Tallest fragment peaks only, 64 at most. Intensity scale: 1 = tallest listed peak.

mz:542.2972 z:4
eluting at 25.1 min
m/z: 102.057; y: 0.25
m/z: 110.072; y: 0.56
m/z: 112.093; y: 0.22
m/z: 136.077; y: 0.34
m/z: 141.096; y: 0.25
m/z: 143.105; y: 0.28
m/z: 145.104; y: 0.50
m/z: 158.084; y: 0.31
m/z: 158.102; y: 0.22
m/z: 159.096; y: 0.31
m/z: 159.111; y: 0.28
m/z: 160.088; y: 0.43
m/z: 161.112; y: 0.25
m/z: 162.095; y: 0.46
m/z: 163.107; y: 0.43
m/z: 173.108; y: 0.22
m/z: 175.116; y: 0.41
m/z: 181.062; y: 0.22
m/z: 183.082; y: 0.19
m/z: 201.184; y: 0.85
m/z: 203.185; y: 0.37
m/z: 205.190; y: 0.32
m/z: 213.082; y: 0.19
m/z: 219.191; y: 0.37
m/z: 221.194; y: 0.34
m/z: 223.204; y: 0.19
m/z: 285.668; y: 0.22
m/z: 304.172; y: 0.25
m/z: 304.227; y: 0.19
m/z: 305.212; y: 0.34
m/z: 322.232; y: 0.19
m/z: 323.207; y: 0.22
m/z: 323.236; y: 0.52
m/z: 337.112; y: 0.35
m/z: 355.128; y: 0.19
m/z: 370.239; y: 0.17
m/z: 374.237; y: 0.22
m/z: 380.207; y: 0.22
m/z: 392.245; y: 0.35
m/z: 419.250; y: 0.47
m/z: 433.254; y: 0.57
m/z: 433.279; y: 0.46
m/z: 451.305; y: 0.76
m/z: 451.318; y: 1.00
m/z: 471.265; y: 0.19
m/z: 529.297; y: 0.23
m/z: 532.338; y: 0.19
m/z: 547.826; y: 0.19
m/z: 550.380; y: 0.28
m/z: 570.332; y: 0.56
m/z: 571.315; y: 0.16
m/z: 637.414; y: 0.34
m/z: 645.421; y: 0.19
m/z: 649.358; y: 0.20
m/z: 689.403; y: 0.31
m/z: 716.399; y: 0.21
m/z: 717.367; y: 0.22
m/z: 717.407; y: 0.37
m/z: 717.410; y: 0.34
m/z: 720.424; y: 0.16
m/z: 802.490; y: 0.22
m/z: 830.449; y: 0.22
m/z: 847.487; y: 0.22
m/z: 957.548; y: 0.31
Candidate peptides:
1. [iTRAQ8plex]-QHFLQQNEEASVK[iTRAQ8plex] [0.99]
Precursor error: -4.3 ppm; Share of listed intensity explained: 26%; Backbone bonds with an ion: 7 of 12; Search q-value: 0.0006; Protein match: GB1/RHD3-type G domain-containing protein (GBP6, A0ABI7YYN4); Protein's organism: Felis catus; Neutral mass: 2165.160 Da; Order taken from the database: L4-E8, E9-A10
Identified fragments: H immonium (110.072) | b2++ (285.668) | cleaved tag (305.212) | y5++ (419.250) | b1 (433.279) | y1 (451.318) | b5-NH3++ (471.265) | y2 (550.380) | b2 (570.332) | y3 (637.414) | a3 (689.403) | y10-H2O++ (716.399) | b3 (717.407)

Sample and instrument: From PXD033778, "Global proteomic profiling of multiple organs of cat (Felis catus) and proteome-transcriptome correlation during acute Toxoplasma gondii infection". Sample source (organism): Felis catus. The sample: time: 7 days post-infection. The proteins had been digested by trypsin. Which instrument? TripleTOF 5600.